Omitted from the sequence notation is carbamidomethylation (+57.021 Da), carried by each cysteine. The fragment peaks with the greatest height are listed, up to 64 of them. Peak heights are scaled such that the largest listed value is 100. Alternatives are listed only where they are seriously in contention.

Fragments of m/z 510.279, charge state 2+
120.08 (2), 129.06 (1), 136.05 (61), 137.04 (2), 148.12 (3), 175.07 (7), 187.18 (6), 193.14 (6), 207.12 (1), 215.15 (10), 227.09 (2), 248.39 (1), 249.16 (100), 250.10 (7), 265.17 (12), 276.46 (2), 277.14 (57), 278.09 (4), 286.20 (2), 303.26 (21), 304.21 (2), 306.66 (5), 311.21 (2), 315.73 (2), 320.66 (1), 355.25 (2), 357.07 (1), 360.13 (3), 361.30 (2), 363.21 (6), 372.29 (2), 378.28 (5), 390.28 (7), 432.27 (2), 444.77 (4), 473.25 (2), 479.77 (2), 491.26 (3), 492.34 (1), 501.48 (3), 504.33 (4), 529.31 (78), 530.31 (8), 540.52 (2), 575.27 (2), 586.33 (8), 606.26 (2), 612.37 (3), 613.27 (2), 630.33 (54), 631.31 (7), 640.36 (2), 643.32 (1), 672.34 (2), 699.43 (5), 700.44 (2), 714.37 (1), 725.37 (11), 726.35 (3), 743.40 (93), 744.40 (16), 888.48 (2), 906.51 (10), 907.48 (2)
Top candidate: LYLTPEQR - 99%
PTMs: none
Matched intensity: 82%
Bond coverage: 7 of 7
Neutral mass: 1018.543 Da
Residues the ladder does not order: none
Fragment assignments: 249.16 -> a2; 743.40 -> y6; 529.31 -> y4; 136.05 -> imm. Y; 277.14 -> b2; 630.33 -> y5; 303.26 -> y2; 744.40 -> y6 M+1; 265.17 -> y4²⁺; 725.37 -> y6-H2O; 906.51 -> y7; 530.31 -> y4 M+1; 175.07 -> y1; 390.28 -> b3; 631.31 -> y5 M+1; 699.43 -> b6-H2O; 612.37 -> y5-H2O; 491.26 -> b4; 501.48 -> prec-H2O²⁺; 907.48 -> y7 M+1; 315.73 -> y5²⁺; 700.44 -> b6-H2O M+1; 432.27 -> y3; 492.34 -> b4 M+1

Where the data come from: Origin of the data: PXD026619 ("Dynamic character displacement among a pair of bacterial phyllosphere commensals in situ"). Organisms in this study: Rhizobium sp. Leaf68 and Sphingomonas sp. Leaf257. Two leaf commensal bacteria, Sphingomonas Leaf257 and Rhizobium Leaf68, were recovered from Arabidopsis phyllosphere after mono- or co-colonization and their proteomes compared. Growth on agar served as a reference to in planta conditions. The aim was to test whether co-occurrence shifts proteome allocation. The digestion used trypsin. Note that the data were acquired on Orbitrap Fusion with HCD fragmentation. MS2 resolution: low (0.5 m/z tolerance).